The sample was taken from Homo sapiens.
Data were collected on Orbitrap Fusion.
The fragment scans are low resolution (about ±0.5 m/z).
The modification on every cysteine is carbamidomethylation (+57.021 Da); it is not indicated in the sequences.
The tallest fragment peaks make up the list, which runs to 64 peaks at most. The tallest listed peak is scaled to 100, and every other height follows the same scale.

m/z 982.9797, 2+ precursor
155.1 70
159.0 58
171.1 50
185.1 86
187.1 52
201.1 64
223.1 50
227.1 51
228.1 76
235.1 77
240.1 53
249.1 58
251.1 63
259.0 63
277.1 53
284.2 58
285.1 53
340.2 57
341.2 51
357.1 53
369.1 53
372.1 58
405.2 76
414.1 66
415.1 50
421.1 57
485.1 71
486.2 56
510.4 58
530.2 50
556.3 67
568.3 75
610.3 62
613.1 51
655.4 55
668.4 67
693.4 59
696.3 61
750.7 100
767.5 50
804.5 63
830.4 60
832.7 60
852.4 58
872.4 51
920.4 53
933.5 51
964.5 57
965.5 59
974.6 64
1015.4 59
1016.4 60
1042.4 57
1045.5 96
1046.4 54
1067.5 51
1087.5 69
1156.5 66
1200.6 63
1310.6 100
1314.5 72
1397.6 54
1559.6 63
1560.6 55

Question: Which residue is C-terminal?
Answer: Lysine, K.

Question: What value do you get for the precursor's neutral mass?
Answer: 1963.945 Da, the result of (m/z minus 1.00728) times 2.

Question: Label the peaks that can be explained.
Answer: y10 = 1310.6, y8 = 1045.5, b2 = 228.1, y4 = 568.3, y1 = 155.1, y5 = 696.3, y2 = 284.2, y3 = 421.1, b6 = 655.4, y8 isotope = 1046.4, b12 = 1397.6, b3 = 357.1, b8 = 920.4, y15 2+ = 933.5, b9 = 1067.5, y6 = 767.5

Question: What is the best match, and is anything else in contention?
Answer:
- VQEANIHQFMAQFHEK(+8) (99%)

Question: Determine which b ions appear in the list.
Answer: b2, b3, b6, b8, b9 and b12.

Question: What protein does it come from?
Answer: Ubiquitin conjugation factor E4 A (UBE4A, Q14139), residues 365 to 380.

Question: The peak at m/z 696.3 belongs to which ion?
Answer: Identity of m/z 696.3: y5 - the last 5 residues (QFHEK), charge 1+.